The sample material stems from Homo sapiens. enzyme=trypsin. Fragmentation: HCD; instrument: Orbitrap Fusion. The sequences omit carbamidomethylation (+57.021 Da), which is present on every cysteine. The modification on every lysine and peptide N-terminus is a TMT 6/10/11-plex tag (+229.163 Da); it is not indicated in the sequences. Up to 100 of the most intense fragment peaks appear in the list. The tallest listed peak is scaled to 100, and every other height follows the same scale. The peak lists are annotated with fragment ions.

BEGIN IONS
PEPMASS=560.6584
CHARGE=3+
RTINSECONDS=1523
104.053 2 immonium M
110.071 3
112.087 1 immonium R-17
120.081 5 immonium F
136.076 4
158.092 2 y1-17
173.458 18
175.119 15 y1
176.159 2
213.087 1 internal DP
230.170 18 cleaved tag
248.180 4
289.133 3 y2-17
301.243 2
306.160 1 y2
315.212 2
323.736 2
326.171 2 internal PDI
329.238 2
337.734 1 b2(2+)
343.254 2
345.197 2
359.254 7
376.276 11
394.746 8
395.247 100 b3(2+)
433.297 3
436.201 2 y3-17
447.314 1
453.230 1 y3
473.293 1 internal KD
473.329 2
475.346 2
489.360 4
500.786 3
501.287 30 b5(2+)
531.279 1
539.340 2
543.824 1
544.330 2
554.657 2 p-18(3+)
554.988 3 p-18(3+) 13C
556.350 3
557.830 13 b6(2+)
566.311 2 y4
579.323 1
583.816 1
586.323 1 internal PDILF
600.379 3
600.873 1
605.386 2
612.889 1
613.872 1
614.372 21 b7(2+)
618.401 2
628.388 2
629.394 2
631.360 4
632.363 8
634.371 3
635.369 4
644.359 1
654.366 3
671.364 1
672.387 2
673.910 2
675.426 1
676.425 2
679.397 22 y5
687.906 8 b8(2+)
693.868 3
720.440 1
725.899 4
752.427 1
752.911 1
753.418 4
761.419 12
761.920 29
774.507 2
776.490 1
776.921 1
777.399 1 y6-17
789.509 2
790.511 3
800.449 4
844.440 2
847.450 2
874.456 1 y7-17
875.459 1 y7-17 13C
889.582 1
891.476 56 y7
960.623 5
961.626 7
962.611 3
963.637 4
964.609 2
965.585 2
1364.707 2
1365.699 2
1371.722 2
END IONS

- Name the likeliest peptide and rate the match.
  * SKDPDILFMR | 99%

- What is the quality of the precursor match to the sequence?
  Calc. m/z 560.6567, error +3.1 ppm.